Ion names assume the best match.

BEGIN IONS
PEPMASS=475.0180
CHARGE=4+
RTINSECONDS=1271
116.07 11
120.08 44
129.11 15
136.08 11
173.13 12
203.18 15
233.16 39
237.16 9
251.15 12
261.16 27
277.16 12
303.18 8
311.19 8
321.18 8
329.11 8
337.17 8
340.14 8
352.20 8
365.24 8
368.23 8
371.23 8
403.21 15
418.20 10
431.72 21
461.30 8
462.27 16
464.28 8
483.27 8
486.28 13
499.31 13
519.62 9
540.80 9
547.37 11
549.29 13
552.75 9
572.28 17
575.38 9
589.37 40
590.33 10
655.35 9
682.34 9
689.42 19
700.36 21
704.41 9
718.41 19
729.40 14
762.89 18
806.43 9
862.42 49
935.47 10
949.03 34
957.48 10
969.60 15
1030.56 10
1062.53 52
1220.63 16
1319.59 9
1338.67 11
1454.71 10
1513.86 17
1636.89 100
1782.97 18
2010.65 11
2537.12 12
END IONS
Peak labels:
403.21	y7 2+
862.42	y8 +G
431.72	y8 2+
1062.53	y10 +SI
1338.67	y12 +YI
261.16	b2 +FL
590.33	b11 2+
1636.89	b15
700.36	y6-H2O
957.48	y9-H2O
704.41	b6-H2O
233.16	a2
First choice: FLLGKYISIGSEAEKNK (strong)
PTMs: none | Formula: C87H141N21O26 | Monoisotopic mass: 1896.0357 Da | Precursor mass error: +3.8 ppm | Matched intensity: 35% | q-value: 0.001 | Source protein: Leucyl-cystinyl aminopeptidase (LNPEP, Q9UIQ6) | Species: Homo sapiens | Precursor neutral mass: 1896.043 Da | Order not shown by the fragments: F1-L2, L3-K5, Y6-I7, S8-I9, E12-K15, N16-K17

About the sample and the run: In terms of species, the sample is from Homo sapiens. Conditions of this sample: run type: fraction series; strain: IHW09093; material: HLA-homozygous B lymphoblastoid cells; medium: RPMI with 15% fetal bovine serum and sodium pyruvate; extract: HLA-DQ-bound peptides (SPVL3 antibody affinity eluate); fraction: RP-HPLC fraction 23. Digestion protocol: none (no protease). Mass spectrometer: TripleTOF 5600.